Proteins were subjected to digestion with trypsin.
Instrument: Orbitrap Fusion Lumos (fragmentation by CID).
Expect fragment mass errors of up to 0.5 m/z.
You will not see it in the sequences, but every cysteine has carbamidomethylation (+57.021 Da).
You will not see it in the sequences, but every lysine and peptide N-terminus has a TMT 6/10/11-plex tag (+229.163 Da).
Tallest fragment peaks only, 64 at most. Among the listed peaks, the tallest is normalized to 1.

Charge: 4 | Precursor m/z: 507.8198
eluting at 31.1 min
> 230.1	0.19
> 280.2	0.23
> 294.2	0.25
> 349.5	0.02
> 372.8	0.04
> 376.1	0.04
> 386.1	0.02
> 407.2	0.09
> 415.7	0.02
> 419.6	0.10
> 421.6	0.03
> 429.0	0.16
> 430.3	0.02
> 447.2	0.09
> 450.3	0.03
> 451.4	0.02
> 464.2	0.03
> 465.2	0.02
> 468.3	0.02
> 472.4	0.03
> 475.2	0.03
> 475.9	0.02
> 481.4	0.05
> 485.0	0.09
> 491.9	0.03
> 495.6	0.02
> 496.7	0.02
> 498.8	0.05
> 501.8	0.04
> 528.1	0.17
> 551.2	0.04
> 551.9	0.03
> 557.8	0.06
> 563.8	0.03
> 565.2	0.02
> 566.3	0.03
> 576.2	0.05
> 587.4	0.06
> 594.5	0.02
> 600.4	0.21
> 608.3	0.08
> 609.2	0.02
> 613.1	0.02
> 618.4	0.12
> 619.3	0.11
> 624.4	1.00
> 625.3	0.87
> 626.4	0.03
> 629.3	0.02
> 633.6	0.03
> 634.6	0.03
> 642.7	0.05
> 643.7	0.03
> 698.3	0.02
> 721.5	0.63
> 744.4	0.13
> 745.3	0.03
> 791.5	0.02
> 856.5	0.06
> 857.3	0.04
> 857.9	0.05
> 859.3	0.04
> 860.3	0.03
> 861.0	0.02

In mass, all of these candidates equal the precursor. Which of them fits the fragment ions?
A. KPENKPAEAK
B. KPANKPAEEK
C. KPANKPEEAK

Best fit: A
Tally of matched b and y ions: 19 for A, 9 for B and 11 for C.

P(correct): 95%
Fragment matches:
  294.2 b1^2
  372.8 y5^2
  376.1 y1
  407.2 b3^2
  429.0 b5^3
  447.2 y2
  485.0 b7^3
  528.1 b8^3
  576.2 y3
  587.4 b1
  721.5 y9^2
  744.4 y5
  745.3 y5 iso1